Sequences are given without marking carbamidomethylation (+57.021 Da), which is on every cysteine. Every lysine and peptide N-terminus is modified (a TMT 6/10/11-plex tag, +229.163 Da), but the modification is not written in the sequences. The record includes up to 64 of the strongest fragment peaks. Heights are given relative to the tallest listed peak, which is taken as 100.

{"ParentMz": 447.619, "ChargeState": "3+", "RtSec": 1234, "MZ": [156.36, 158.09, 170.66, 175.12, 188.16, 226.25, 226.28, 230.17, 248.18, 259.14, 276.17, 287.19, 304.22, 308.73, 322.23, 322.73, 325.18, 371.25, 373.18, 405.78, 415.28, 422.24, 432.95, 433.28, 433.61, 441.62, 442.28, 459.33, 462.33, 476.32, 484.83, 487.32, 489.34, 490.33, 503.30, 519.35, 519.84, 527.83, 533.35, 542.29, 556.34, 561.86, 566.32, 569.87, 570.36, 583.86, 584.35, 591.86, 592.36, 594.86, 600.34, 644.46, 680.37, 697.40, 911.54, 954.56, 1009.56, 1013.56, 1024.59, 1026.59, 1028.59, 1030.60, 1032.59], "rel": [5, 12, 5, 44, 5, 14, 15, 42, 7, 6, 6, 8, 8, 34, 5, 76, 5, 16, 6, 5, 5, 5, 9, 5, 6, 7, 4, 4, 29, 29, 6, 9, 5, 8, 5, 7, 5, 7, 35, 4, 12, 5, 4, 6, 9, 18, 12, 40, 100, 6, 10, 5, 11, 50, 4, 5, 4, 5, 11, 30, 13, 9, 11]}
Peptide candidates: {"GKPPLNTR": "99%"}
Mods: only the fixed ones; Chemical formula: C54[13C]8H107N15[15N]2O15; Calculated mass: 1339.8342 Da; Organism: Homo sapiens
Peak labels:
ion	m/z
y(1)	175.12
y(2)	276.17
y(4)	503.30
y(5)	600.34
y(6)	697.40
y(7)++	527.83
b(1)	287.19
b(2)++	322.73
b(3)++	371.25
b(5)++	476.32
b(6)++	533.35
y(1)-NH3	158.09
y(2)-NH3	259.14
y(3)-NH3	373.18
y(6)-NH3	680.37
p-H2O+++	441.62
int PPLN	422.24
cleaved tag	230.17

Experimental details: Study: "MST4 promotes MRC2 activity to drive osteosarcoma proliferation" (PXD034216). The specimen is from Homo sapiens. Sample details: strain: SaOS-2; material: osteosarcoma cells; tmt mix: MST4 overexpression and empty vector control, three replicates each. The protease used was trypsin. Spectra were recorded on Orbitrap Fusion using HCD fragmentation.